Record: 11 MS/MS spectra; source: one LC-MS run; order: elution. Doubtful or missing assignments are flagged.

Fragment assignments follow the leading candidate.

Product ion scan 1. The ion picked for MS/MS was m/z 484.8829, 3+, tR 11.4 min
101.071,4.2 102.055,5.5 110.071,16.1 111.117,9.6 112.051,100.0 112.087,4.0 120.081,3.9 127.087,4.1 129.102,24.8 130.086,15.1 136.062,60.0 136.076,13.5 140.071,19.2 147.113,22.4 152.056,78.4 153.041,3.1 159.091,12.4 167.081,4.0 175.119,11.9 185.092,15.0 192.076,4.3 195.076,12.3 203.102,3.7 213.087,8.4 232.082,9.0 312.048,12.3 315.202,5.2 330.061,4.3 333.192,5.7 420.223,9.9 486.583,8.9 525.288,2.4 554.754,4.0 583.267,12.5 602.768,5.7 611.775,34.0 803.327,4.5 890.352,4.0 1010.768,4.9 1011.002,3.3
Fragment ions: 147.11 is y1 | 333.19 is y2 | 420.22 is y3 | 554.75 is y10 2+ | 583.27 is y11 2+ | 611.78 is y12 2+ | 129.10 is y1-H2O | 130.09 is y1-NH3 | 602.77 is y12-H2O 2+ | 213.09 is b2-H2O | 102.06 is a1 | 203.10 is a2 | 112.09 is imm. R-NH3 | 159.09 is imm. W
Sequence: ETGGGRESGSDSWK
Est. probability: 90%
Elemental formula: C58H89N19O25
Measured neutral mass: 1451.627 Da

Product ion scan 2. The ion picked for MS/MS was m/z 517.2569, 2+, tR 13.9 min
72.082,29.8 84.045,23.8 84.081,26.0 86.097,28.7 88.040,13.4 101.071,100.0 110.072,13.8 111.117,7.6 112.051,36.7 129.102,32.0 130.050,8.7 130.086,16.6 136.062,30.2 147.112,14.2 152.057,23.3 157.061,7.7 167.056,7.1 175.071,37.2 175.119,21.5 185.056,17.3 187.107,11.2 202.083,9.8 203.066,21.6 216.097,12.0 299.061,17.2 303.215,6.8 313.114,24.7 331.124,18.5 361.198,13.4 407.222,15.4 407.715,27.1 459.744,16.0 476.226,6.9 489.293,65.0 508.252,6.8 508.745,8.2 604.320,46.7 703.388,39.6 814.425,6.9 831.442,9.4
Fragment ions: 147.11 is y1 | 303.22 is y2 | 489.29 is y3 | 604.32 is y4 | 703.39 is y5 | 831.44 is y6 | 459.74 is y7 2+ | 203.07 is b2 | 331.12 is b3 | 129.10 is y1-H2O | 130.09 is y1-NH3 | 814.43 is y6-NH3 | 407.22 is y6-H2O 2+ | 407.72 is y6-NH3 2+ | 185.06 is b2-H2O | 313.11 is b3-H2O | 88.04 is a1 | 175.07 is a2 | 508.25 is precursor-H2O 2+ | 508.75 is precursor-NH3 2+ | 216.10 is int. SQ | 72.08 is imm. V | 84.05 is imm. Q-NH3 | 84.08 is imm. K-NH3 | 101.07 is imm. Q
Sequence: DSQVDWRK
Est. probability: 99%
Elemental formula: C44H68N14O15
Measured neutral mass: 1032.499 Da

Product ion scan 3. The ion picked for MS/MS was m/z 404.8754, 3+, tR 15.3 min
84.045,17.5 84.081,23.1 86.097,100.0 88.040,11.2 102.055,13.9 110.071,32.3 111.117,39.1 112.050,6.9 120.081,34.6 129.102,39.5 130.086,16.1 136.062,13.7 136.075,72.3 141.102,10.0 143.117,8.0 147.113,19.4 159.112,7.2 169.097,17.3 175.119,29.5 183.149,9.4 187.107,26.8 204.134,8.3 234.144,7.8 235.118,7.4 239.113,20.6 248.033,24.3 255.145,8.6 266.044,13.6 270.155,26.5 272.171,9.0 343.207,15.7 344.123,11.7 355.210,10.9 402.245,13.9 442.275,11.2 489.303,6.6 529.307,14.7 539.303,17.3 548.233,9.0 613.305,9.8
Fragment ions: 175.12 is y1 | 402.25 is y4 | 539.30 is y5 | 270.16 is y5 2+ | 355.21 is y7 2+ | 102.06 is a1 | 84.05 is imm. E-H2O | 110.07 is imm. H | 136.08 is imm. Y
Sequence: ENYPAVHAVGR
Est. probability: 90%
Elemental formula: C53H81N17O16
Measured neutral mass: 1211.604 Da

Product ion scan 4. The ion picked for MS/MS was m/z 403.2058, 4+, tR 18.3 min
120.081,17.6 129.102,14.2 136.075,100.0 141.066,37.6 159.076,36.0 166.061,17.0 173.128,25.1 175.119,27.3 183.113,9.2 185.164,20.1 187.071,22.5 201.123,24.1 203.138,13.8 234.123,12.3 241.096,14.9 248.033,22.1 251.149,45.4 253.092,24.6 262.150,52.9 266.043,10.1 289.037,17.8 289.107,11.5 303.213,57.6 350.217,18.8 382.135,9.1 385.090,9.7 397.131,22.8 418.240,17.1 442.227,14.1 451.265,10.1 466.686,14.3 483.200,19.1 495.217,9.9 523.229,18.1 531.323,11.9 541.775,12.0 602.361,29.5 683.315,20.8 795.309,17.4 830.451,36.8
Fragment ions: 175.12 is y1 | 303.21 is y2 | 418.24 is y3 | 531.32 is y4 | 602.36 is y5 | 830.45 is y7 | 541.78 is y9 2+ | 442.23 is y11 3+ | 187.07 is b2 | 159.08 is a2 | 382.14 is int. EHD | 495.22 is int. LEHD
Sequence: GEVLEHDPMALDKR
Est. probability: 99%
Elemental formula: C68H112N20O23S
Measured neutral mass: 1608.794 Da

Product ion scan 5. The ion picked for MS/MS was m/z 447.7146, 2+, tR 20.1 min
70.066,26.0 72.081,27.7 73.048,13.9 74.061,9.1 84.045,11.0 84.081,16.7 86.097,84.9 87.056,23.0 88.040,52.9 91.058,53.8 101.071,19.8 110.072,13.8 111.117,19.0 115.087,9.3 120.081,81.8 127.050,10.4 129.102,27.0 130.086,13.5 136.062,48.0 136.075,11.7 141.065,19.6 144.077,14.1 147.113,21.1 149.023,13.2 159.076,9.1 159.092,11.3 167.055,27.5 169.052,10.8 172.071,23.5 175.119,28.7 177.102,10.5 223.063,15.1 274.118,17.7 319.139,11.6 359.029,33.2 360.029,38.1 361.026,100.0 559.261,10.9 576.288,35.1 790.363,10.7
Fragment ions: 175.12 is y1 | 576.29 is y4 | 172.07 is b2 | 319.14 is b3 | 559.26 is y4-NH3 | 87.06 is a1 | 144.08 is a2 | 84.05 is imm. Q-NH3 | 101.07 is imm. Q | 120.08 is imm. F | 159.09 is imm. W
Sequence: NGFQSWR
Est. probability: 75%
Measured neutral mass: 893.415 Da

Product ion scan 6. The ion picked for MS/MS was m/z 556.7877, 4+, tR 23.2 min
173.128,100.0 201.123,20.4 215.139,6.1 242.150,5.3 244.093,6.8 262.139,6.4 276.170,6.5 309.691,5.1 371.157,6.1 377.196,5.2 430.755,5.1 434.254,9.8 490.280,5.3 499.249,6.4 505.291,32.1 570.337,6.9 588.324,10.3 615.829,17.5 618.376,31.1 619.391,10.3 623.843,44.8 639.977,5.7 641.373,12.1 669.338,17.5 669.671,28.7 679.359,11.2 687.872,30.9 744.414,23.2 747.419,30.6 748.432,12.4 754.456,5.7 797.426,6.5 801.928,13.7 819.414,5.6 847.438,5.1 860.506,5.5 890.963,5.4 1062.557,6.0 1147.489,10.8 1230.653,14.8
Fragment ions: 434.25 is y3 | 505.29 is y4 | 618.38 is y5 | 309.69 is y5 2+ | 747.42 is y6 | 860.51 is y7 | 430.76 is y7 2+ | 1062.56 is y9 | 1230.65 is y11 | 615.83 is y11 2+ | 890.96 is y16 2+ | 201.12 is b2 | 173.13 is a2 | 242.15 is int. LQ | 244.09 is int. QD | 276.17 is int. FK | 371.16 is int. PASD
Sequence: SLQDSTSFKPASDIEIAMRK
Est. probability: 99%
Elemental formula: C95H158N26O33S
Measured neutral mass: 2223.122 Da

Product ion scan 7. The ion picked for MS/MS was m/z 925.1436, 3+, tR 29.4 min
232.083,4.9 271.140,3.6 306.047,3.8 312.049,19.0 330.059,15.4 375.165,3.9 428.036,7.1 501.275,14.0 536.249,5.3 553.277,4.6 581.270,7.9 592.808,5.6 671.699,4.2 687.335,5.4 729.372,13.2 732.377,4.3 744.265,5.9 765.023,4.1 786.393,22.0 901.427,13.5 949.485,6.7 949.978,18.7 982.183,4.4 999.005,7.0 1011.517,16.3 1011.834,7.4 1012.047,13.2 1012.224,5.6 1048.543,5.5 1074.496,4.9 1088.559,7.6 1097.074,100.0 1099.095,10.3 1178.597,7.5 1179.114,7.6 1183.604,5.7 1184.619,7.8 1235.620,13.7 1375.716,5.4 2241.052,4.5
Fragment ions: 1183.60 is y11 | 949.49 is y18 2+ | 999.01 is y19 2+ | 1048.54 is y20 2+ | 1097.07 is y21 2+ | 1178.60 is y22 2+ | 1235.62 is y23 2+ | 581.27 is b5 | 1088.56 is y21-NH3 2+ | 553.28 is a5 | 271.14 is int. GVN | 375.17 is int. NYP
Sequence: FGVNYPVVGSWVIGDQPAGVGVREDR
Est. probability: 90%
Elemental formula: C125H189N35O37
Measured neutral mass: 2772.409 Da

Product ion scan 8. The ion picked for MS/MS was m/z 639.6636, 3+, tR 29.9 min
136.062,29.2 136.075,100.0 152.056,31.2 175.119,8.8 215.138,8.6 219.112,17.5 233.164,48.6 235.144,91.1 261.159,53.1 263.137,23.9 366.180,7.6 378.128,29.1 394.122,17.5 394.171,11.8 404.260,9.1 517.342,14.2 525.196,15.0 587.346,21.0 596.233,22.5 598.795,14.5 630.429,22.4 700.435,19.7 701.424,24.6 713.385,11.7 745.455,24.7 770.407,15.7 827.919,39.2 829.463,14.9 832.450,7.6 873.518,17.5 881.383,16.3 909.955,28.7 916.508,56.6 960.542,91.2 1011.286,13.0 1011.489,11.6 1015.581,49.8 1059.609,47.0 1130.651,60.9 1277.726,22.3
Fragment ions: 404.26 is y3 | 517.34 is y4 | 630.43 is y5 | 745.46 is y6 | 873.52 is y7 | 960.54 is y8 | 1059.61 is y9 | 1130.65 is y10 | 1277.73 is y11 | 770.41 is y13 2+ | 827.92 is y14 2+ | 263.14 is b2 | 235.14 is a2 | 215.14 is int. IT | 219.11 is int. FA | 366.18 is int. FFA | 378.13 is int. DDF | 394.12 is int. YDD | 525.20 is int. DDFF | 136.08 is imm. Y
Sequence: VYDDFFAVSQDLITRK
Est. probability: 99%
Elemental formula: C88H133N21O27
Measured neutral mass: 1915.969 Da

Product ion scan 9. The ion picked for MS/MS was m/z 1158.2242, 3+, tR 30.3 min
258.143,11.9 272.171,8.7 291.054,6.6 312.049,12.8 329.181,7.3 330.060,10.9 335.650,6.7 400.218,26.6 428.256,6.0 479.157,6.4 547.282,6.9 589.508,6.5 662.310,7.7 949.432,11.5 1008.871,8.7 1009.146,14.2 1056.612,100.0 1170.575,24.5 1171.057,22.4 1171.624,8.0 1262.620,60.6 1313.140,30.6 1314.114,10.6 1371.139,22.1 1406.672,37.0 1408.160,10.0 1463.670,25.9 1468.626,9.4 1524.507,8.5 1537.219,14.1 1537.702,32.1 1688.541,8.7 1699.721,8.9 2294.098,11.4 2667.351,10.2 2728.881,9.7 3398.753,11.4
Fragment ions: 272.17 is y2 | 428.26 is y4 | 1056.61 is y10 | 1171.62 is y11 | 1170.58 is y22 2+ | 1262.62 is y24 2+ | 1313.14 is y25 2+ | 1463.67 is y28 2+ | 1537.22 is y29 2+ | 258.14 is b3 | 329.18 is b4 | 400.22 is b5 | 547.28 is b6 | 662.31 is b7 | 949.43 is b10
Sequence: SGLAAFDADTPSPGDEDRLDEAADPVAFTLGVPR
Est. probability: 90%
Elemental formula: C150H230N40O55
Measured neutral mass: 3471.651 Da

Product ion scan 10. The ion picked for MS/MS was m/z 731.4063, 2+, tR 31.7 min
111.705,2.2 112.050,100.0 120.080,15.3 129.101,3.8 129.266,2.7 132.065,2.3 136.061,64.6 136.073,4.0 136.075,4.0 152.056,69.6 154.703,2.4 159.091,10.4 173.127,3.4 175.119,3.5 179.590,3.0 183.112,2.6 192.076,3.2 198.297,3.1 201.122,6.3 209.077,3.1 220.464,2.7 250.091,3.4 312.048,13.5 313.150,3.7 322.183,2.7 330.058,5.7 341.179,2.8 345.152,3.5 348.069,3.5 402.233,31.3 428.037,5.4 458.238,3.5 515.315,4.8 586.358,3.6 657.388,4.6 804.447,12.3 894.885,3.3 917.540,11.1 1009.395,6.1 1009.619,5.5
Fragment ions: 402.23 is y4 | 515.32 is y5 | 586.36 is y6 | 657.39 is y7 | 804.45 is y8 | 917.54 is y9 | 201.12 is b2 | 129.10 is y1-H2O | 183.11 is b2-H2O | 341.18 is b4-H2O | 173.13 is a2 | 345.15 is int. TGW | 458.24 is int. TGWL | 120.08 is imm. F | 159.09 is imm. W
Sequence: VTTGWLFAALPGTK
Est. probability: 99%
Elemental formula: C70H108N16O18
Measured neutral mass: 1460.798 Da

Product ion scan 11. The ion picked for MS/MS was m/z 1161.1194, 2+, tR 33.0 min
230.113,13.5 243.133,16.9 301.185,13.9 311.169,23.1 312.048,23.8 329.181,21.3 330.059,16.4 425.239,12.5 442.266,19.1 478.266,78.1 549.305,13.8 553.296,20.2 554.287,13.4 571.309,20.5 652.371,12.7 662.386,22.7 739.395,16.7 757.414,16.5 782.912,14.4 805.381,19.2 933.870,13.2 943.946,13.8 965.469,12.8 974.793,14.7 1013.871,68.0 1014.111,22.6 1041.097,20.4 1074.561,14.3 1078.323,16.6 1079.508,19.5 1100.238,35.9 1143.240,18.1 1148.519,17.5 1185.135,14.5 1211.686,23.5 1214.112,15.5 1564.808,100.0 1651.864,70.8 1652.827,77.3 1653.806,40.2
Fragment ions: 478.27 is y4 | 549.31 is y5 | 662.39 is y6 | 1564.81 is y15 | 782.91 is y15 2+ | 1651.86 is y16 | 230.11 is b2 | 329.18 is b3 | 442.27 is b4 | 571.31 is b5 | 757.41 is b7 | 311.17 is b3-H2O | 425.24 is b4-NH3 | 553.30 is b5-H2O | 554.29 is b5-NH3 | 652.37 is b6-H2O | 739.40 is b7-H2O | 301.19 is a3 | 243.13 is int. IE
Sequence: QTVIEVSPGGGYWTAILAPYAK
Est. probability: 90%
Elemental formula: C109H165N25O31
Measured neutral mass: 2320.224 Da

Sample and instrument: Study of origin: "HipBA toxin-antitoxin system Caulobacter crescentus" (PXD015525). Organism(s): Caulobacter vibrioides NA1000. Sample details: strain: NA1000; material: cells; genotype: wild type; time: exponential phase; medium: PYE; extract: SCX fraction, IMAC phosphopeptide enrichment. The digest was prepared with trypsin. The spectra come from Q Exactive, and fragmentation was by HCD.